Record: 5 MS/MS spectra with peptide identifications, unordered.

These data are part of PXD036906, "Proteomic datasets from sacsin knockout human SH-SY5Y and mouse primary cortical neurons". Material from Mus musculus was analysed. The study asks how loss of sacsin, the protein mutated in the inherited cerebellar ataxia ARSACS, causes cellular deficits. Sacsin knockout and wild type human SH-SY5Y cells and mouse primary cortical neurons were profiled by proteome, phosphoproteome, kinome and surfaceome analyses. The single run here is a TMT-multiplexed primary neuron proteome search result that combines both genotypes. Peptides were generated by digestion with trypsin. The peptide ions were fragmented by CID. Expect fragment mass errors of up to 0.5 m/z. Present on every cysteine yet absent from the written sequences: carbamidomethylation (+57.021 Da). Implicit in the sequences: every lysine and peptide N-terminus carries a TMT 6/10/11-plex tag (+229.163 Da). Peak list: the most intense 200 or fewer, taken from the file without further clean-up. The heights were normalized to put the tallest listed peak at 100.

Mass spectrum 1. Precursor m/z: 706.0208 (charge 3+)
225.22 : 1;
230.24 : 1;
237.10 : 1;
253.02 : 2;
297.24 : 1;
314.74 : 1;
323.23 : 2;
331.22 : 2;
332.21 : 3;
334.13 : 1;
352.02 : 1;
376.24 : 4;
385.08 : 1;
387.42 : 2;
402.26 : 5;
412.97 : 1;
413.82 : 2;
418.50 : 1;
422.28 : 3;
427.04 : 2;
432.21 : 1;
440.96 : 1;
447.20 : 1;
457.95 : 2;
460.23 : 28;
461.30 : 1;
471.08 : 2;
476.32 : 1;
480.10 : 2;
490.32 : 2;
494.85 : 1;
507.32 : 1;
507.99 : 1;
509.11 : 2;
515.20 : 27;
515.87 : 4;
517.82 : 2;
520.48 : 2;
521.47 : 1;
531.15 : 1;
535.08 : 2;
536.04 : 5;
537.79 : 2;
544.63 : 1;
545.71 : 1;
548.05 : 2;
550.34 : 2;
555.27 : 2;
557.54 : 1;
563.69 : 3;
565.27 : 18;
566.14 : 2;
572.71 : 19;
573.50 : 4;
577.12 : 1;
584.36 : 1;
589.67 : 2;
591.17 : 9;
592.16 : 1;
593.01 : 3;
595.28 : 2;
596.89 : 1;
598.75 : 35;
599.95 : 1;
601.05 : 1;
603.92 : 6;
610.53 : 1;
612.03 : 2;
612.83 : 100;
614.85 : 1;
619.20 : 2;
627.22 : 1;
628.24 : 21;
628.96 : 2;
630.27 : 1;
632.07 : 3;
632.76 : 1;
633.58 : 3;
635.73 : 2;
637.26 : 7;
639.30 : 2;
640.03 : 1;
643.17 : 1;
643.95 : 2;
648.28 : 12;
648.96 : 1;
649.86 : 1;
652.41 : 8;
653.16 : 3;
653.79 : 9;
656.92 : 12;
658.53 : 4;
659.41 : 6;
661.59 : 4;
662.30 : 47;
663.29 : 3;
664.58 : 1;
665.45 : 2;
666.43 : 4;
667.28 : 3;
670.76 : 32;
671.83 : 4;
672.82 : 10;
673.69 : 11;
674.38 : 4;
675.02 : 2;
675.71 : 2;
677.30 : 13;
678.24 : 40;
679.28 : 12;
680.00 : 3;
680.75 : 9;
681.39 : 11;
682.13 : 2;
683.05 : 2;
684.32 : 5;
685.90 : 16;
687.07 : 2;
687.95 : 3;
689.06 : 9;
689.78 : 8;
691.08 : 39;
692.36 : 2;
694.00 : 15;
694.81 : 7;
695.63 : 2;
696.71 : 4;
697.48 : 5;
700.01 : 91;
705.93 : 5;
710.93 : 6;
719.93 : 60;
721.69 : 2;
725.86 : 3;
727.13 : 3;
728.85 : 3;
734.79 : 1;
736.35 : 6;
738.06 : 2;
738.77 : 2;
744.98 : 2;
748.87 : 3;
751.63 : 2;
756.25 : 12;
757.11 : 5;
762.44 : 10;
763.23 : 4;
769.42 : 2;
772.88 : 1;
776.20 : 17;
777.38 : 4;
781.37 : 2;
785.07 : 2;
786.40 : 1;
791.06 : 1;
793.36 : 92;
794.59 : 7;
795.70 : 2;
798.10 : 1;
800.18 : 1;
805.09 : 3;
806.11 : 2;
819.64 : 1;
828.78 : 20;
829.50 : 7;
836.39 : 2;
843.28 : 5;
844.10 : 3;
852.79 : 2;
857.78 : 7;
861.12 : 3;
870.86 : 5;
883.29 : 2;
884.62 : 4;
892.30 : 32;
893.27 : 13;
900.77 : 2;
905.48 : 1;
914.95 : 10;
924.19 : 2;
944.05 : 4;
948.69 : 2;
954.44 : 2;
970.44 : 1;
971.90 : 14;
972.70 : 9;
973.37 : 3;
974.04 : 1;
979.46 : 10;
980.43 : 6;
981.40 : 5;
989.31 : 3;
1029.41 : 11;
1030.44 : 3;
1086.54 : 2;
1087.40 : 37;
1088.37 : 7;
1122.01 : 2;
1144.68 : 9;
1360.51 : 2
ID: TEPAQSEDHVDIYNLR - confident, 99%
Molecular formula: C88[13C]4H143N24[15N]O32 | Observed mass: 2115.041 Da
Annotation: 331.22: b1, 402.26: y3, 460.23: b2, 461.30: b2 13C, 515.20: y8²⁺, 565.27: y4, 566.14: y4 13C, 572.71: y9²⁺, 612.83: b9²⁺, 628.24: b4, 637.26: y10²⁺, 653.79: b10-NH3²⁺ or b10-H2O²⁺, 662.30: b10²⁺, 678.24: y5, 679.28: y5 13C, 680.75: y11²⁺, 700.01: p-H2O³⁺, 719.93: b11²⁺, 756.25: b5, 757.11: b5 13C, 776.20: b12²⁺ or y6-NH3, 793.36: y6, 828.78: y14²⁺, 843.28: b6, 844.10: b6 13C, 857.78: b13²⁺, 892.30: y7, 914.95: b14²⁺, 971.90: b15²⁺, 1029.41: y8, 1030.44: y8 13C, 1087.40: b8, 1088.37: b8 13C, 1144.68: y9, 1360.51: y11

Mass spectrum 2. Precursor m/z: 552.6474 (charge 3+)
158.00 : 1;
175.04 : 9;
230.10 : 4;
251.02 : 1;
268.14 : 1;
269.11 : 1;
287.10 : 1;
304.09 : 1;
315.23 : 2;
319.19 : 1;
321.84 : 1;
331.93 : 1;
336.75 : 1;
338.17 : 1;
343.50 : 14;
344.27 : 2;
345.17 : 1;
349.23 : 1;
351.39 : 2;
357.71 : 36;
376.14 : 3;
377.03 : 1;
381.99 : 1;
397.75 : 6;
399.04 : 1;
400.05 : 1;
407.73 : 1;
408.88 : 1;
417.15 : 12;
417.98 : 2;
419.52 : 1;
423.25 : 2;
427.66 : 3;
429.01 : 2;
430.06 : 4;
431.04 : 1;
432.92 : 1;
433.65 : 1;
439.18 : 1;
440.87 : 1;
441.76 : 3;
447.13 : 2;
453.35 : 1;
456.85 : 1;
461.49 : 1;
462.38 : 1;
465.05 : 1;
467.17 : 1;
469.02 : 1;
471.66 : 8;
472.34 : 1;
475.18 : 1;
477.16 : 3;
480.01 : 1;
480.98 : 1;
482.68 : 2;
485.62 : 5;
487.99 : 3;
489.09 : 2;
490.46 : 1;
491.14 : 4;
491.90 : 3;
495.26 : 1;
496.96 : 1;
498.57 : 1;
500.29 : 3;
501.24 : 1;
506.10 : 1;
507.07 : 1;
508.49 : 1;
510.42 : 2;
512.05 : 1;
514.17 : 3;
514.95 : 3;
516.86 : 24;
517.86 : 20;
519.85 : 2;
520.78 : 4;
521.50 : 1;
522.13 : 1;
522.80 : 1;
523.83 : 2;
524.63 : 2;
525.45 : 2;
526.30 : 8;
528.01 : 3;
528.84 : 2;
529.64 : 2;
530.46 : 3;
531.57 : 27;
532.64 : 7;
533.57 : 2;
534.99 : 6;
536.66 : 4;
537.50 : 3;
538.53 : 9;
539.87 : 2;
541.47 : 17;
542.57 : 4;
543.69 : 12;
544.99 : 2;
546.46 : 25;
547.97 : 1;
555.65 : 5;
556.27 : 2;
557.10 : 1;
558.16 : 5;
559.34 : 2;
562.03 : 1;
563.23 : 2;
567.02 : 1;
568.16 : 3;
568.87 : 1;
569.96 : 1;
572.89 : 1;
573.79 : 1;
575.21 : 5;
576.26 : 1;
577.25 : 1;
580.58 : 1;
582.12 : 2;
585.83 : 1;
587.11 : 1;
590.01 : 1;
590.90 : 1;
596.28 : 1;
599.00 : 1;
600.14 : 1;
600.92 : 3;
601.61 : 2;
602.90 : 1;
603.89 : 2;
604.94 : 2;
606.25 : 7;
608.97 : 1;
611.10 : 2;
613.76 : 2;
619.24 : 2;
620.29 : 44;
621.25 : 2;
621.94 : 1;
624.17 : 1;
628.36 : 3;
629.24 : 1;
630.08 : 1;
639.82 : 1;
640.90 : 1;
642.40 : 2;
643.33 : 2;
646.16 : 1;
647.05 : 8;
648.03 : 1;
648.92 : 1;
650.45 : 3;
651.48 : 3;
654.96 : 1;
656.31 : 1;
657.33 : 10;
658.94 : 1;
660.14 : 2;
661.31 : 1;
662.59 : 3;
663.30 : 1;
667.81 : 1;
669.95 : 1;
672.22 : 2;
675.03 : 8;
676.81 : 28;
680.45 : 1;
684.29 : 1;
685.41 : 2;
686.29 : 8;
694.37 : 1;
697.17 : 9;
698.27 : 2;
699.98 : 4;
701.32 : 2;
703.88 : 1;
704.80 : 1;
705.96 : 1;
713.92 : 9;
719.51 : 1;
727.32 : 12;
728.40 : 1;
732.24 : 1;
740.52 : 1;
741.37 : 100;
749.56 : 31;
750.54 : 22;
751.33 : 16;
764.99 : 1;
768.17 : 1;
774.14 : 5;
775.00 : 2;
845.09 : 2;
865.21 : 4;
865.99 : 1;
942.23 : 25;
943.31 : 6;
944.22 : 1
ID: LSQRPAVEELER - confident, 99%
Molecular formula: C68[13C]4H123N20[15N]O23 | Observed mass: 1654.920 Da
Annotation: 175.04: y1, 357.71: b4²⁺, 417.15: y3, 417.98: y3 13C, 430.06: b2, 431.04: b2 13C, 471.66: y8²⁺, 558.16: b3, 559.34: b3 13C, 620.29: b9²⁺, 657.33: y11²⁺ or y5-H2O, 675.03: y5, 676.81: b10²⁺, 686.29: a4, 741.37: b11²⁺, 942.23: y8, 943.31: y8 13C

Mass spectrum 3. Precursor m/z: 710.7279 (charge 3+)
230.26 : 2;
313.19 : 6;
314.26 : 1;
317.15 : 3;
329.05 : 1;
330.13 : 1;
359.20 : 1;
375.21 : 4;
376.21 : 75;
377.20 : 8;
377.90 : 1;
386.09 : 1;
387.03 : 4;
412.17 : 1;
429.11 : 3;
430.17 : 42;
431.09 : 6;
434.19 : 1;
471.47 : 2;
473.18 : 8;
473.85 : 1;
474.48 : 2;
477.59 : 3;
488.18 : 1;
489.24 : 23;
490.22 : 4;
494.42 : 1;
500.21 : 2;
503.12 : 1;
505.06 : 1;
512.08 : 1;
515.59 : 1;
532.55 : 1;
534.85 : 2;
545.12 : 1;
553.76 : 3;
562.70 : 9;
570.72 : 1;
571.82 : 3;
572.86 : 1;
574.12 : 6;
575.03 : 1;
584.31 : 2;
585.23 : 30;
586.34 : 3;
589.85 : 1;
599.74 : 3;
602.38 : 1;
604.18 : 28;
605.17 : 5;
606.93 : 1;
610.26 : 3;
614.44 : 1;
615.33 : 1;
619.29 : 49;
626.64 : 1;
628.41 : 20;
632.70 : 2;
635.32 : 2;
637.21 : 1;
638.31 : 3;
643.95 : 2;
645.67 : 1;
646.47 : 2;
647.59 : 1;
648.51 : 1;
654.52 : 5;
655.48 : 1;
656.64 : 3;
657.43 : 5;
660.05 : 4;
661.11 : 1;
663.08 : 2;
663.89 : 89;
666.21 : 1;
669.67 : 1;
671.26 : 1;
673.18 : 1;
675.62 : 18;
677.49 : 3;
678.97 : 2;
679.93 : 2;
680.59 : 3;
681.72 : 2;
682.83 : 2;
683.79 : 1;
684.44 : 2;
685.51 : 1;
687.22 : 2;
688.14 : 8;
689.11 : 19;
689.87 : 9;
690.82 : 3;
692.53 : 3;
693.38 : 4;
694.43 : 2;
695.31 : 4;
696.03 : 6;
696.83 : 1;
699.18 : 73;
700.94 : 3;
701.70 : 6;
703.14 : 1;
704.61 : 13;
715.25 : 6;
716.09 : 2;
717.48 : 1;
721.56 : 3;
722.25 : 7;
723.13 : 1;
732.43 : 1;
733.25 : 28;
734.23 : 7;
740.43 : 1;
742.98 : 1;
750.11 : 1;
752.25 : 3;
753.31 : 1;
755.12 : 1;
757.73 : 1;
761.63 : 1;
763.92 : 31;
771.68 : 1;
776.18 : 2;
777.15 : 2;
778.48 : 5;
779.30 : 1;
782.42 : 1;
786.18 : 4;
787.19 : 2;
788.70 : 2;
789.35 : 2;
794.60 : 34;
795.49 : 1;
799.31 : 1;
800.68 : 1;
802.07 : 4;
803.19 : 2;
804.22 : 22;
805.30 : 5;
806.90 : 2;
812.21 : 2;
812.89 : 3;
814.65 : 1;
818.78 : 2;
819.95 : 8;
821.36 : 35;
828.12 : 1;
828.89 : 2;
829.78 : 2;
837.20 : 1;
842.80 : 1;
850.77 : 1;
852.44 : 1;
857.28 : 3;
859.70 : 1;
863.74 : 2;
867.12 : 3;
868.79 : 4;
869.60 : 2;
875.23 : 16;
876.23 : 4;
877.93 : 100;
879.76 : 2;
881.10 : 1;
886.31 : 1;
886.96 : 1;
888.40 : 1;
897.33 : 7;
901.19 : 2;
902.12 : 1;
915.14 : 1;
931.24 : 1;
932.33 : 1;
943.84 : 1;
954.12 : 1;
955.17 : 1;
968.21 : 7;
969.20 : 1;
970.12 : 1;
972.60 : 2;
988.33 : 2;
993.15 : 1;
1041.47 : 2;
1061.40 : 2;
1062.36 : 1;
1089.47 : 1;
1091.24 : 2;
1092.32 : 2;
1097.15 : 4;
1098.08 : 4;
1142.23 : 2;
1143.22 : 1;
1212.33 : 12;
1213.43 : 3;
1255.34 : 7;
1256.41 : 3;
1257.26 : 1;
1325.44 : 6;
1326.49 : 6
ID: SIPGPADSSTLAAEDLK - confident, 99%
Molecular formula: C87[13C]8H158N20[15N]2O32 | Observed mass: 2129.162 Da
Annotation: 317.15: b1, 376.21: y1, 377.20: y1 13C, 430.17: b2, 431.09: b2 13C, 489.24: y2, 490.22: y2 13C, 562.70: b10-H2O²⁺, 584.31: b4, 604.18: y3, 605.17: y3 13C, 619.29: b11-H2O²⁺, 628.41: b11²⁺, 663.89: b12²⁺, 699.18: b13²⁺, 704.61: p-H2O³⁺, 715.25: y4-H2O, 716.09: y4-H2O 13C, 733.25: y4, 752.25: b6, 753.31: b6 13C, 763.92: b14²⁺, 804.22: y5, 805.30: y5 13C, 821.36: b15²⁺, 875.23: y6, 876.23: y6 13C, 877.93: b16²⁺, 988.33: y7, 1041.47: b9, 1326.49: b12

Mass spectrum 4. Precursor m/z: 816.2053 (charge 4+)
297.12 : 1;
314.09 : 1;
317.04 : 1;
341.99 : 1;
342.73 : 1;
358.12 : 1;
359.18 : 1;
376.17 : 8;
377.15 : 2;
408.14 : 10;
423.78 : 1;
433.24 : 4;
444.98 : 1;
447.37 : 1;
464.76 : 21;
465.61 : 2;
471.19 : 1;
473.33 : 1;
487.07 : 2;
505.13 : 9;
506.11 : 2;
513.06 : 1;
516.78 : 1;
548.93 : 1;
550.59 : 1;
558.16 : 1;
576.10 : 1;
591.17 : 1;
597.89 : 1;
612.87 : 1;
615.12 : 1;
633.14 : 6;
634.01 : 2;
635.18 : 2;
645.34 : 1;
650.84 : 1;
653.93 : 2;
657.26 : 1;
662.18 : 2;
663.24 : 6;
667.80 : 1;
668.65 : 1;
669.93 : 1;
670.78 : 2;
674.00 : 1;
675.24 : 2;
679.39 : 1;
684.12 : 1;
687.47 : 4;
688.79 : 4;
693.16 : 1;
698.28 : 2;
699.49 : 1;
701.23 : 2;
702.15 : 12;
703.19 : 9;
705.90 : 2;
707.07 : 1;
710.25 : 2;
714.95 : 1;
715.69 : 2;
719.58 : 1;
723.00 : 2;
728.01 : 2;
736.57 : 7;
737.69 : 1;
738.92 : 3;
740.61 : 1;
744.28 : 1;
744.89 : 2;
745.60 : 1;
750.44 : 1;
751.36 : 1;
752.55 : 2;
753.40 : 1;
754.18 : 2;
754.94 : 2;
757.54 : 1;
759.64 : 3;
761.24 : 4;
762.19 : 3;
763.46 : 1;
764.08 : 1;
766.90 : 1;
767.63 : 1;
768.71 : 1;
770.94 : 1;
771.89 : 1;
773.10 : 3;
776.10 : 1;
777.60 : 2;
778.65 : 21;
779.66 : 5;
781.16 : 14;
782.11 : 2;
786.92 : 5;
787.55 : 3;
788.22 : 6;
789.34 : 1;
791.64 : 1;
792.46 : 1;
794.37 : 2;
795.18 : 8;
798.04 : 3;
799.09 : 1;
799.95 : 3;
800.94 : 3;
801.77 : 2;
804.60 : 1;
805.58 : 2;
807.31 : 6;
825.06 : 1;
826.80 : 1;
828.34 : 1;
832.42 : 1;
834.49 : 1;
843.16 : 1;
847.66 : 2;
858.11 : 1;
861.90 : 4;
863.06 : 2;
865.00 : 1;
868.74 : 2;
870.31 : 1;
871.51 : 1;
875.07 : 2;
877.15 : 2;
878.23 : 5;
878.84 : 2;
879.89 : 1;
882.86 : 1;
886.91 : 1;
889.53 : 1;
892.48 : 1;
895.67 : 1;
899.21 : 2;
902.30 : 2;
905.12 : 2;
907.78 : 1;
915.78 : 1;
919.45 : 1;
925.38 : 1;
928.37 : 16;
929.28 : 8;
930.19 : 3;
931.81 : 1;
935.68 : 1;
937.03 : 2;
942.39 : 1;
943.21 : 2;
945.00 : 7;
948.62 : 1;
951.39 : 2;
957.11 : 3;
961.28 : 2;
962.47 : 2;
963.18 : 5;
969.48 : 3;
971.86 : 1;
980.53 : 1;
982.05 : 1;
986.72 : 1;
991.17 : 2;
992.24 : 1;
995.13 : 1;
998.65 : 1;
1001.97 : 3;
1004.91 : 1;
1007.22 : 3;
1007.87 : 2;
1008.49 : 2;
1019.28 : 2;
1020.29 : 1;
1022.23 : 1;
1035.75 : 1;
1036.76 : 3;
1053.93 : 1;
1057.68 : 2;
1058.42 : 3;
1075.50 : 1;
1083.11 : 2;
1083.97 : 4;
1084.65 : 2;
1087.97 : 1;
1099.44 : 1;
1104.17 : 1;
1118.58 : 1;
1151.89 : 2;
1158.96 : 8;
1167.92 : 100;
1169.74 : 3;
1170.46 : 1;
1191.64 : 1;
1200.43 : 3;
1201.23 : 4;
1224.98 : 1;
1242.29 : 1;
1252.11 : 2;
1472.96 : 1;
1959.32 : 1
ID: GASLSGLLPAQTSLEYALLDAVTQQEK - confident, 99%
Molecular formula: C139[13C]8H243N33[15N]2O47 | Observed mass: 3260.792 Da
Annotation: 376.17: y1, 377.15: y1 13C, 408.14: b7²⁺, 464.76: b8²⁺, 505.13: y2, 506.11: y2 13C, 633.14: y3, 634.01: y3 13C, 687.47: y10²⁺, 702.15: b6, 761.24: y4, 928.37: b8, 929.28: b8 13C, 945.00: b17²⁺, 961.28: y6, 1167.92: y19²⁺, 1200.43: b22²⁺

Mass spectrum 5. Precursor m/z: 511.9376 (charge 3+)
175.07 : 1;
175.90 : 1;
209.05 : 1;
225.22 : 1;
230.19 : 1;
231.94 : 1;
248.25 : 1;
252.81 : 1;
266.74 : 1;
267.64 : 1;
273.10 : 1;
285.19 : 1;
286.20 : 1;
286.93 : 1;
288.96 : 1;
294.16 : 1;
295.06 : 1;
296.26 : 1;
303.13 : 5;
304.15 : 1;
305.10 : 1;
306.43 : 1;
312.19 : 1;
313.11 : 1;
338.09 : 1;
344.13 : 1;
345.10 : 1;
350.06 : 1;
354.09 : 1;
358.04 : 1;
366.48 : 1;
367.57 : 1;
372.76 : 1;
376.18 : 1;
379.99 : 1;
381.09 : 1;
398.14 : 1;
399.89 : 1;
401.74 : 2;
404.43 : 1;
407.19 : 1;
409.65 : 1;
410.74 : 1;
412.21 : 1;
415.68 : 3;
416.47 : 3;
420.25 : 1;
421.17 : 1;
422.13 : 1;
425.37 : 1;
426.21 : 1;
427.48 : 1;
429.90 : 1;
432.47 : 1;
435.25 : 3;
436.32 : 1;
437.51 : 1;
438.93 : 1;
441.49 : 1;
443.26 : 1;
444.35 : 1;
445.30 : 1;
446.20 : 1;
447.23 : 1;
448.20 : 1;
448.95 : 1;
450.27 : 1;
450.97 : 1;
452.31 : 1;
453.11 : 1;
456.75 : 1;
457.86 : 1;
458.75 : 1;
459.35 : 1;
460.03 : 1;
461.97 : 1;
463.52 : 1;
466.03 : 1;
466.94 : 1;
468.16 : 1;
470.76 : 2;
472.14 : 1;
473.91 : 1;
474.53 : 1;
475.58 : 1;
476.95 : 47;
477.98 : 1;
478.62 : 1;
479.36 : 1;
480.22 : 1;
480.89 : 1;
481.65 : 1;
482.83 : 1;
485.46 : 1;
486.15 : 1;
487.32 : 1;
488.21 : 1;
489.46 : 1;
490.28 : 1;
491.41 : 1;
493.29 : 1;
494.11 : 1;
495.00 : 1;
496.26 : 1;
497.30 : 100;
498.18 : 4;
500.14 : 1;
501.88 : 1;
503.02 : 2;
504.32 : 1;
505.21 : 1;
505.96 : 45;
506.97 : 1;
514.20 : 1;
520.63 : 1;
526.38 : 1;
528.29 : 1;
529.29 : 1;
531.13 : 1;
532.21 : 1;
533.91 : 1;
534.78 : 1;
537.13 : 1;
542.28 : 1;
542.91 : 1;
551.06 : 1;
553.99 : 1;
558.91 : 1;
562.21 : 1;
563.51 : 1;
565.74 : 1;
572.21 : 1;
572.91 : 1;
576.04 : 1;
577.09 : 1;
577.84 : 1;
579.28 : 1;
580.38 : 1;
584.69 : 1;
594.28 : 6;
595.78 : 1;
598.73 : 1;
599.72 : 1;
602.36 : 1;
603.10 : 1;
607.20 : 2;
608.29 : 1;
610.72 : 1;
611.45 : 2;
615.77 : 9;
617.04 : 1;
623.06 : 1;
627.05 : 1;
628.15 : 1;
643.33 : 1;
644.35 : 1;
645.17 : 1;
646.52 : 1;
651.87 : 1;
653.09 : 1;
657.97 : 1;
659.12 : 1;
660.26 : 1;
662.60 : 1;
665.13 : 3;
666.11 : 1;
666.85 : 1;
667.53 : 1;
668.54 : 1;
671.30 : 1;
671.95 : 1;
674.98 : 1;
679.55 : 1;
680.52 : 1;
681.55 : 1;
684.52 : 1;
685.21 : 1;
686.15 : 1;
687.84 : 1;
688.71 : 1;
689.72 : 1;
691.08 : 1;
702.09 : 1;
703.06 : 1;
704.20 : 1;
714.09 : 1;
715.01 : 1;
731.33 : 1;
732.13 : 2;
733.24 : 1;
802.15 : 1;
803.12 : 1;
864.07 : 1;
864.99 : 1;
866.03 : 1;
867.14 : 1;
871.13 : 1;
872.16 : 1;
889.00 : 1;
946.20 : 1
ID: NTSLSHAQQYR - confident, 99%
Molecular formula: C62[13C]4H105N20[15N]O21 | Observed mass: 1532.791 Da
Annotation: 401.74: y6²⁺, 435.25: b6²⁺, 470.76: b7²⁺, 505.96: p-H2O³⁺, 594.28: y4, 665.13: y5, 666.11: y5 13C